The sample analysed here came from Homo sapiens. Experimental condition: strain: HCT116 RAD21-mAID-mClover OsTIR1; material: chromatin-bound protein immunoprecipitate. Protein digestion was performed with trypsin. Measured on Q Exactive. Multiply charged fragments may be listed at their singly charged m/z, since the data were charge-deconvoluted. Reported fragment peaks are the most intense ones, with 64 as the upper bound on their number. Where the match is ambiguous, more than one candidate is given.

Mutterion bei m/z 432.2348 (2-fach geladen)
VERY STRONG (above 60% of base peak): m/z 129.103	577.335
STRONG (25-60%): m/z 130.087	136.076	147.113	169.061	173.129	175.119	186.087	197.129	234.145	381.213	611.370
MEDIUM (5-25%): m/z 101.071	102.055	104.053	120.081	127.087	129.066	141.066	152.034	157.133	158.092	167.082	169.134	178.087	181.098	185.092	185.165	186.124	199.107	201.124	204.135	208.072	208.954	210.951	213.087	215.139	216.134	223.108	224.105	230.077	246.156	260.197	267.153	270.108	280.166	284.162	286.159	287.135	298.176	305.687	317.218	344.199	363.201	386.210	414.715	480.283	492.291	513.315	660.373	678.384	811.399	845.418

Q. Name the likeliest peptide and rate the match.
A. GQTPVFSK
Conf.: 0.99

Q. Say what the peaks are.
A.
147.113 y1+
234.145 y2+
381.213 y3+
480.283 y4+
577.335 y5+
678.384 y6+
186.087 b2+
287.135 b3+
129.103 y1-H2O+
130.087 y1-NH3+
216.134 y2-H2O+
363.201 y3-H2O+
280.166 y5-H2O++
660.373 y6-H2O+
169.061 b2-NH3+
270.108 b3-NH3+
158.092 a2+
169.134 PV-CO internal
181.098 TP-H2O internal
197.129 PV internal
199.107 TP internal
298.176 TPV internal
344.199 PVF internal
101.071 Q immonium
120.081 F immonium

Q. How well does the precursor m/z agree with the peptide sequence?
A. Calculated m/z 432.2347 implies an error of +0.2 ppm.

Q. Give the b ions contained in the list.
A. b2 and b3.

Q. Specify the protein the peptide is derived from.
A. Large ribosomal subunit protein uL5 (RPL11, P62913), residues 45 to 52.

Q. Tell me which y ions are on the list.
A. y1, y2, y3, y4, y5 and y6.